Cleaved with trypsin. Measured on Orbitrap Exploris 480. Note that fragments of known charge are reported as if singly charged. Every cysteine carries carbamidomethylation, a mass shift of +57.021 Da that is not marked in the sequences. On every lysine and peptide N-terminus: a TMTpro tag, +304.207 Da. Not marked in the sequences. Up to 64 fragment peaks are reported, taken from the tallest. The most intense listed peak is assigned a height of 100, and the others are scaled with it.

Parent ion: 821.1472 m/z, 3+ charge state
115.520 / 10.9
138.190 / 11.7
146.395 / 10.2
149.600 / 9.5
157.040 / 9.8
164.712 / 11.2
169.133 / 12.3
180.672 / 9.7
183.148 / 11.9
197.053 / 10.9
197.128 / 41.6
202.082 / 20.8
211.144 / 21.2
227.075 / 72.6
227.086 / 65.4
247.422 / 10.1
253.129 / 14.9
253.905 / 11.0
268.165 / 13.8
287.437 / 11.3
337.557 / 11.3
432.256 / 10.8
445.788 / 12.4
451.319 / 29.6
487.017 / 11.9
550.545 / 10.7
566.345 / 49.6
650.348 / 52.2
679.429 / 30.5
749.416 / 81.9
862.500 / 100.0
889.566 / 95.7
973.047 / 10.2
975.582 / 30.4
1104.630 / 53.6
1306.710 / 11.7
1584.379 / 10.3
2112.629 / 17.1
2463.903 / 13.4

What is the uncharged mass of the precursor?
2460.420 Da, where the mass equals 3 times (m/z − 1.00728).

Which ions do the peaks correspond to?
451.319 y1; 566.345 y2; 679.429 y3; 889.566 y5; 650.348 b3; 749.416 b4; 862.500 b5; 975.582 b6; 1104.630 b7; 169.133 int(PV-CO); 183.148 int(PL-CO); 197.128 int(PV); 202.082 int(NS); 211.144 int(PL); 268.165 int(PVA)

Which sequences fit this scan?
1. MVDVLLENSPVAPLLDK | almost certain, 99%

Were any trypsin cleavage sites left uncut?
The peptide contains none.

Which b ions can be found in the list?
b3, b4, b5, b6 and b7.

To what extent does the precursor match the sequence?
The calculated m/z equals 821.1459; accordingly, the error equals +1.6 ppm.

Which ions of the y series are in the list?
y1, y2, y3 and y5.